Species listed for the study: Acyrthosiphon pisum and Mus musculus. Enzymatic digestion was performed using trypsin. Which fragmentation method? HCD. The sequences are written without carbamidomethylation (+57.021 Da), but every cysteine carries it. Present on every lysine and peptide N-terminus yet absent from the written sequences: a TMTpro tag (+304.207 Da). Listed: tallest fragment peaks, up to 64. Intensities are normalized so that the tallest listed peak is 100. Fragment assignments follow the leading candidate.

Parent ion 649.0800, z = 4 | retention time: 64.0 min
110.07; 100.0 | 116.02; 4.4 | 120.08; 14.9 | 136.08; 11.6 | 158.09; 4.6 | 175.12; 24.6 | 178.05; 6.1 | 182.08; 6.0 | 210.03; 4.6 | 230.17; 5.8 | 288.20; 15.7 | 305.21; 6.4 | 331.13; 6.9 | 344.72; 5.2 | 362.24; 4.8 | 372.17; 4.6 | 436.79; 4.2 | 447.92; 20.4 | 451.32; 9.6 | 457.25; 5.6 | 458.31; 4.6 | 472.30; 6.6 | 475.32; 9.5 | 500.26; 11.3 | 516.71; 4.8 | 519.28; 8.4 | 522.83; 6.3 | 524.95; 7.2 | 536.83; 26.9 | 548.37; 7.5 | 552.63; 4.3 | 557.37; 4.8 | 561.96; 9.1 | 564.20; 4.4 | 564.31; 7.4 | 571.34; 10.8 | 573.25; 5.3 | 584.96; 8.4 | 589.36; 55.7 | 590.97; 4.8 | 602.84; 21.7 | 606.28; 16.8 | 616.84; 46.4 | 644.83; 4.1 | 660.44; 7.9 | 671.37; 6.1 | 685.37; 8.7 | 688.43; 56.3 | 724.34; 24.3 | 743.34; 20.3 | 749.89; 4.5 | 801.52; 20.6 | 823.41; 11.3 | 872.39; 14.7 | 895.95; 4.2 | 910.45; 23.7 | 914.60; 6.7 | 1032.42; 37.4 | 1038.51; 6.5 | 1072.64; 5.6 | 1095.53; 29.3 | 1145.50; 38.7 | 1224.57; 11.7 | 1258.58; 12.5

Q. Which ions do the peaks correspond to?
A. y1 +R at 175.12, y2 +I at 288.20, y4 +FE at 564.31, y5 +C at 724.34, y6 +V at 823.41, y7 +S at 910.45, y8 +Q at 1038.51, y9 +G at 1095.53, y10 +E at 1224.57, b5 2+ at 436.79, b6 2+ +A at 472.30, b7 +E at 1072.64, b7 2+ at 536.83, b8 2+ +C at 616.84, b9 2+ +H at 685.37, b9 3+ at 457.25, b10 2+ +E at 749.89, b10 3+ at 500.26, b11 3+ +G at 519.28, b12 3+ +Q at 561.96, b13 3+ +S at 590.97, y1-NH3 at 158.09, b2-NH3 at 557.37, parent-NH3 4+ at 644.83, imm(H) at 110.07, imm(F) at 120.08, cleaved tag at 305.21

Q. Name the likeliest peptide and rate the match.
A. RLLANAECHEGQSVCFEIR, probability 99%
Probably co-isolated: GINVILCEHSNTER (3+), giving b2 at 475.32, b3 at 589.36, y5 at 606.28, b4 at 688.43, y6 at 743.34, b5 at 801.52, y7 at 872.39, b6 at 914.60, y8 at 1032.42, y9 at 1145.50, y10 at 1258.58